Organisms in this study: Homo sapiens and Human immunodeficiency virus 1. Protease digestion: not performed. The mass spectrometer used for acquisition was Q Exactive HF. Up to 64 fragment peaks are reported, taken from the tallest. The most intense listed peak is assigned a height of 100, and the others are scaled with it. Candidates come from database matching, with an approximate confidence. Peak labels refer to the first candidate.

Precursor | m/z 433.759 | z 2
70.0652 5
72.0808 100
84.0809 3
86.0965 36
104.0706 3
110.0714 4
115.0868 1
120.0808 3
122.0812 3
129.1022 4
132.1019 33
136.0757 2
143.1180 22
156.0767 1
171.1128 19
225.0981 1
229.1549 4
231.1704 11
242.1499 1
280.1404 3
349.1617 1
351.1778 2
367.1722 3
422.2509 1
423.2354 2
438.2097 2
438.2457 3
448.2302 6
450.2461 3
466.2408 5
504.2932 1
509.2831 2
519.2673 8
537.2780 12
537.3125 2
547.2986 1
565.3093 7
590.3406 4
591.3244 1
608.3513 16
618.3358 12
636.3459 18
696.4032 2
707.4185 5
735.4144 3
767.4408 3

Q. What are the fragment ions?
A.
132.1019	y1 +L
231.1704	y2 +V
696.4032	y7
767.4408	y8 +A
171.1128	b2 +VA
242.1499	b3 +A
450.2461	b5 +AH
537.2780	b6 +S
636.3459	b7 +V
735.4144	b8 +V
519.2673	b6-H2O
618.3358	b7-H2O
143.1180	a2
422.2509	a5
509.2831	a6
608.3513	a7
707.4185	a8
225.0981	internal-HS
280.1404	internal-AAH
351.1778	internal-AAAH
367.1722	internal-AAHS
423.2354	internal-HSVV
72.0808	Imm-V
86.0965	Imm-L/I
110.0714	Imm-H

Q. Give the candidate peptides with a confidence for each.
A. VAAAHSVVL (0.99)

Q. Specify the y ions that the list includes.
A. y1, y2, y7 and y8.

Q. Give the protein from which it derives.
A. Exocyst complex component 4 (EXOC4, Q96A65, Homo sapiens), residues 352 to 360.

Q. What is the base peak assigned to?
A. m/z 72.0808 is Imm-V: the immonium ion of valine.

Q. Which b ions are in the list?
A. b2, b3, b5, b6, b7 and b8.